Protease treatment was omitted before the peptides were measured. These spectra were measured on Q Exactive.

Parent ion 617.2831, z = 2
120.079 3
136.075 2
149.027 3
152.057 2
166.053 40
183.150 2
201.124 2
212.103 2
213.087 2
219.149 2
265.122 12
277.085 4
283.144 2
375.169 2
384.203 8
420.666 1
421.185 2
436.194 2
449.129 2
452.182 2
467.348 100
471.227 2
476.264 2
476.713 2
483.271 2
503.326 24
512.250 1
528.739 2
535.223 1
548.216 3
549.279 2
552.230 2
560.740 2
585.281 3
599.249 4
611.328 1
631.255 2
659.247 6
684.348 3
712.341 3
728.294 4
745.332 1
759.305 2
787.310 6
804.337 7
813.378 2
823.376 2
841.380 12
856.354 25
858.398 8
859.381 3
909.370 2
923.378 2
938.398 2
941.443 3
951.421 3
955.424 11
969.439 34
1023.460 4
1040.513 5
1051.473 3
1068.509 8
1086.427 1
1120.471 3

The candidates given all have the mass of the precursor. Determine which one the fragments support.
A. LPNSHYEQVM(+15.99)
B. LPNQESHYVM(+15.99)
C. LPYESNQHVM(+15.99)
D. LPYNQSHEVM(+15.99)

The answer is A. b and y ions matched to peaks: 10 for A, 7 for B, 6 for C and 6 for D.

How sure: near certain
Fragment ions: imm(Y) at 136.075; y1 at 166.053; a2 at 183.150; y2-64 at 201.124; y2 at 265.122; y3-18 at 375.169; PNSH internal at 436.194; b8-17(2+) at 476.713; y9-64(2+) at 528.739; b5 at 549.279; y9-17(2+) at 552.230; y9(2+) at 560.740; prec-64(2+) at 585.281; a6 at 684.348; b6 at 712.341; PNSHYE internal at 728.294; y6-18 at 804.337; b7-18 at 823.376; b7 at 841.380; y7 at 909.370; a8 at 941.443; b8 at 969.439; a9 at 1040.513; b9 at 1068.509; y9 at 1120.471